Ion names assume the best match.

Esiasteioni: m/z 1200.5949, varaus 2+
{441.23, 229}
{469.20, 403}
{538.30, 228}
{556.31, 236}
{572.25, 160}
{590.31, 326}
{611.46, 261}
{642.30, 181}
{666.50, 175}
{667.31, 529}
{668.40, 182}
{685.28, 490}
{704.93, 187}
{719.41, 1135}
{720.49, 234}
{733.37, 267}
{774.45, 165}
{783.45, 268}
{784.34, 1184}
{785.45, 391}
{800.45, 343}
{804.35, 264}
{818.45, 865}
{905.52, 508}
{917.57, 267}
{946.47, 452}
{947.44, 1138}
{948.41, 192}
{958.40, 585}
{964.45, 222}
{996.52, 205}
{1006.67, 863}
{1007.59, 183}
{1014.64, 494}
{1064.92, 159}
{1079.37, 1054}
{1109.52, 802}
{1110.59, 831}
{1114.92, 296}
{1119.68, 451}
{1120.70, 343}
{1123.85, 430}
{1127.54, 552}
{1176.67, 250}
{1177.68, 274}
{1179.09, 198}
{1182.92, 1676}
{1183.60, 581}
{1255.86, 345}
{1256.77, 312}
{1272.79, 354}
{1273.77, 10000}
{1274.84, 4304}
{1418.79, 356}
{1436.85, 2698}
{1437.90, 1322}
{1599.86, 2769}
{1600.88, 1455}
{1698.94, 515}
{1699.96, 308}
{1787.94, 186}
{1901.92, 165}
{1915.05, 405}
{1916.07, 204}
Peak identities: y12 = 1273.77, y12 isotope = 1274.84, y14 = 1599.86, y13 = 1436.85, y14 isotope = 1600.88, y13 isotope = 1437.90, b7-NH3 = 784.34, b8-NH3 = 947.44, y19++ = 1079.37, y9 = 1006.67, b9-NH3 = 1110.59, b9-H2O = 1109.52, b9 = 1127.54, y15 = 1698.94, y8 = 905.52, y18++ = 1014.64, b6-NH3 = 685.28, b8-H2O = 946.47, y10 = 1119.68, y17 = 1915.05, b4-NH3 = 469.20, b7-NH3 isotope = 785.45, y13-H2O = 1418.79, y12-H2O = 1255.86, y10 isotope = 1120.70, y14++ = 800.45, y15 isotope = 1699.96, b7-H2O = 783.45, y6 = 733.37, y7 = 804.35, y11 = 1176.67, b5-NH3 = 556.31, b8 = 964.45, y17 isotope = 1916.07, b8-NH3 isotope = 948.41, b16-NH3 = 1787.94, y9 isotope = 1007.59
Top candidate: QDEISEVYYPGLTTAHLEQAK[Label:13C(6)15N(2)]
Assignment confidence: confident
Not ruled out: none
Mods: a heavy SILAC label on K21 | Formula: C100[13C]6H162N24[15N]2O37 | Precursor mass error: +0.7 ppm | Cleavages seen: 13 of 20

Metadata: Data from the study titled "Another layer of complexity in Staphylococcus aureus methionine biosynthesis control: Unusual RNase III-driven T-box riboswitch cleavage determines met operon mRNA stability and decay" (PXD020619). Taxonomy: Staphylococcus aureus subsp. aureus str. Newman. Sample conditions: strain: Newman; material: cells; medium: chemically defined medium without methionine; treatment: methionine addition after methionine deprivation; dose: 10 mM methionine. Digest: trypsin. MS2 resolution: low (0.5 m/z tolerance).